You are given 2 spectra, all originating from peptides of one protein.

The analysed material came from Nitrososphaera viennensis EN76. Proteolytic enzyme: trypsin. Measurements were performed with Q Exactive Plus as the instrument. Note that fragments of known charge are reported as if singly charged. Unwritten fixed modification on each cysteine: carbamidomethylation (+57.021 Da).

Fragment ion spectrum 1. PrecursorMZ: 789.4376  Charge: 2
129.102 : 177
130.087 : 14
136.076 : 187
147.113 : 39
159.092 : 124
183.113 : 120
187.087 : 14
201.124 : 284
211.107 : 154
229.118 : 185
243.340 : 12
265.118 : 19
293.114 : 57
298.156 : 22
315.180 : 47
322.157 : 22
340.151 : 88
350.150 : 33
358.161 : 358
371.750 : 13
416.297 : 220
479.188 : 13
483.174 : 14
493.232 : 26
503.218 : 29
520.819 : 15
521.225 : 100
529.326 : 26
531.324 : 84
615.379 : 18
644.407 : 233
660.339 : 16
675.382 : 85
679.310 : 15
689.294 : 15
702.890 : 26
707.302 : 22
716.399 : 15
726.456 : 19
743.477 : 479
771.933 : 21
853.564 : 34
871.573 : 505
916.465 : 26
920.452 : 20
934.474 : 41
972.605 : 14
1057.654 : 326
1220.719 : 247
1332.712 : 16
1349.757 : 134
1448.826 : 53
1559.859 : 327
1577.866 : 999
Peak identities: 147.113 (y1), 416.297 (y3), 531.324 (y4), 644.407 (y5), 743.477 (y6), 871.573 (y7), 1057.654 (y8), 529.326 (y8++), 1220.719 (y9), 1349.757 (y10), 675.382 (y10++), 1448.826 (y11), 229.118 (b2), 358.161 (b3), 521.225 (b4), 707.302 (b5), 934.474 (b7), 129.102 (y1-H2O), 130.087 (y1-NH3), 726.456 (y6-NH3), 853.564 (y7-H2O), 520.819 (y8-NH3++), 211.107 (b2-H2O), 340.151 (b3-H2O), 503.218 (b4-H2O), 689.294 (b5-H2O), 916.465 (b7-H2O), 201.124 (a2), 493.232 (a4), 679.310 (a5), 1577.866 (p), 265.118 (int(EY-CO)), 293.114 (int(EY)), 315.180 (int(WK)), 322.157 (int(YW-CO)), 350.150 (int(YW)), 136.076 (imm. Y), 159.092 (imm. W)
Sequence: EVEYWKVLDRIK - 0.99

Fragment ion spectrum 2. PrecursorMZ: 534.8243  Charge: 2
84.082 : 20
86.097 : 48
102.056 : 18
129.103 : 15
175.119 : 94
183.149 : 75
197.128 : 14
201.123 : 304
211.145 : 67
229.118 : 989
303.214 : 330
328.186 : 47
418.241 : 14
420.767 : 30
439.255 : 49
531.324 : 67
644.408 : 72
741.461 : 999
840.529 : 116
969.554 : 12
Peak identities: 175.119 (y1), 303.214 (y2), 418.241 (y3), 531.324 (y4), 644.408 (y5), 741.461 (y6), 840.529 (y7), 420.767 (y7++), 229.118 (b2), 328.186 (b3), 439.255 (b8-NH3++), 201.123 (a2), 183.149 (int(PL-CO)), 197.128 (int(VP)), 211.145 (int(PL)), 84.082 (imm. K-NH3), 86.097 (imm. L/I), 102.056 (imm. E)
Sequence: VEVPLIDKR - 0.99

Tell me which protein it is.
Translation initiation factor 5A (eIF-5A, A0A060HQQ8).

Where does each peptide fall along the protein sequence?
VEVPLIDKR (60-68), EVEYWKVLDRIK (112-123).

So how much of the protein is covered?
21/129 residues (16%).